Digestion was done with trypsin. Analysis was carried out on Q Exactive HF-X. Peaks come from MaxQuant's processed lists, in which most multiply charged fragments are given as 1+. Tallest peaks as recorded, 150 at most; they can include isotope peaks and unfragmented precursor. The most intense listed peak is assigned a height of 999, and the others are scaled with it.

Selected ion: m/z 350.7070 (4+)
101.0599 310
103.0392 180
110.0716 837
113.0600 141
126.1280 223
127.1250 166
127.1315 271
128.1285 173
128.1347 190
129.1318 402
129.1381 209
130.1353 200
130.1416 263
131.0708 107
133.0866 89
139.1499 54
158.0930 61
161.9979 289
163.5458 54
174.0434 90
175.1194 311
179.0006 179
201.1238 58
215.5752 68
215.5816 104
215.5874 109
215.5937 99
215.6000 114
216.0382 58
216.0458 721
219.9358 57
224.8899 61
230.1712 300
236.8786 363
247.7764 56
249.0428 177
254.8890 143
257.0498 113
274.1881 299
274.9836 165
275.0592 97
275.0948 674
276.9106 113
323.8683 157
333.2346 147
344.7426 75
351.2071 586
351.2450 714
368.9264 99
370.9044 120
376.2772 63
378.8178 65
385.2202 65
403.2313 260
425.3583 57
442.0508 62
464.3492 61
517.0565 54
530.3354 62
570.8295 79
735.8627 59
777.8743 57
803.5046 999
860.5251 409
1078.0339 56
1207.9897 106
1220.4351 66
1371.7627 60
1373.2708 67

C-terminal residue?
Residue: arginine (R).

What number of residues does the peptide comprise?
8 residues in total.

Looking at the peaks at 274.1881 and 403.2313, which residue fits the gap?
The gap amounts to 129.0432; the matching residue is glutamate (E) at residue mass 129.0426.

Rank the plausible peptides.
- [+229.1629]-TK[+229.1629]DGHEVR 99%

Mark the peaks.
y(1) +R 175.1194, y(2) +V 274.1881, y(3) +E 403.2313, b(2) 2+ +[+229.1629]-TK[+229.1629] 344.7426, b(3) +D 803.5046, b(4) +G 860.5251, y(1)-NH3 158.0930, y(3)-H2O 385.2202, immonium H 110.0716, intact tag 230.1712, reporter ion 126.1280, reporter ion 127.1250, reporter ion 127.1315, reporter ion 128.1285, reporter ion 128.1347, reporter ion 129.1318, reporter ion 129.1381, reporter ion 130.1353, reporter ion 130.1416

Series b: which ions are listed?
b2, b3 and b4.

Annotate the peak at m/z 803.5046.
What appears at m/z 803.5046 is b(3), namely the first 3 residues (TKD), charge 1+.

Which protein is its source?
SOSS complex subunit B1 (NABP2, Q9BQ15), residues 32 to 39 (other genes whose proteins hold it: 1).

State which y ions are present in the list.
y1, y2 and y3.